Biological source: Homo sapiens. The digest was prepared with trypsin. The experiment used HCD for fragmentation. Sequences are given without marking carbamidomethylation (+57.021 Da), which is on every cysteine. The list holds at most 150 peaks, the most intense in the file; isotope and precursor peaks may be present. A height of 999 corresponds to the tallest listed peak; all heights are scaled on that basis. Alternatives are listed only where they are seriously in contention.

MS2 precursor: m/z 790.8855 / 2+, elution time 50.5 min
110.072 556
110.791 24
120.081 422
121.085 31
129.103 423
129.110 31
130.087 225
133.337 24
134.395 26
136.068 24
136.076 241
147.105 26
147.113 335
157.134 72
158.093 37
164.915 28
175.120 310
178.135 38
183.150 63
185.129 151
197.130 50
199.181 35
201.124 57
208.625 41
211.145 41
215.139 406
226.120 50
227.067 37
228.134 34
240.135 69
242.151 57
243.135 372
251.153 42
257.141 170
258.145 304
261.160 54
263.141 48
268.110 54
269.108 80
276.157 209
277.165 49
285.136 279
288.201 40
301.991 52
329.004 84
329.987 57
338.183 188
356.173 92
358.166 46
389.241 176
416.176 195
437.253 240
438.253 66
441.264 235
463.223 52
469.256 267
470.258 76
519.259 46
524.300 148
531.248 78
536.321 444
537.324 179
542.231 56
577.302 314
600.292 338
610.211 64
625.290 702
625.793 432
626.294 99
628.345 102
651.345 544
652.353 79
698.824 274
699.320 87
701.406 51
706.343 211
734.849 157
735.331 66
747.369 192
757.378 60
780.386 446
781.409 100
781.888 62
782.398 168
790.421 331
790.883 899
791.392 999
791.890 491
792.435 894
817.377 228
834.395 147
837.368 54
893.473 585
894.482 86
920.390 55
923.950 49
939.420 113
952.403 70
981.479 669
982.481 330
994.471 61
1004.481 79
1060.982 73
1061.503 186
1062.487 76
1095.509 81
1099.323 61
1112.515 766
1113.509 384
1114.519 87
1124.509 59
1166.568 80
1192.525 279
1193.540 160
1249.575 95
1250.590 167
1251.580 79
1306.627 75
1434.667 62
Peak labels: Imm-H = 110.07, Imm-F = 120.08, Imm-F M+1 = 121.09, y1-H2O = 129.10, y1-NH3 = 130.09, y1 = 147.11, a2 = 157.13, b2 = 185.13, int LE-CO = 215.14, int LE = 243.14, int FH-CO = 257.14, y2-H2O = 258.15, int HM = 269.11, y2 = 276.16, int FH = 285.14, int AFH = 356.17, y3 = 389.24, int FHM = 416.18, a4 = 441.26, b4 = 469.26, b4 M+1 = 470.26, b9 2+ = 531.25, y5 = 577.30, b5 = 600.29, y10 2+ = 625.29, y10 2+ M+1 = 625.79, y10 2+ M+2 = 626.29, y11 2+ = 698.82, y11 2+ M+1 = 699.32, y6 = 706.34, b6 = 747.37, parent-H2O 2+ = 781.89, parent 2+ = 790.88, parent 2+ M+1 = 791.39, parent 2+ M+2 = 791.89, y7-NH3 = 817.38, y7 = 834.40, y8 = 981.48, y8 M+1 = 982.48, b8 = 1004.48, b9 = 1061.50, y9 = 1112.52, y9 M+1 = 1113.51, y9 M+2 = 1114.52, b10 = 1192.53, y10 = 1249.58, b12 = 1434.67
Likeliest peptide: LAFHMFQEGMLEK
Probability correct: 99%
Other contenders: none
PTMs: none
Elemental formula: C72H109N17O19S2
Theoretical neutral mass: 1579.7527 Da
Cleavages seen: 11 of 12
Neutral mass: 1579.756 Da
Residues whose order the peaks leave open: L1-A2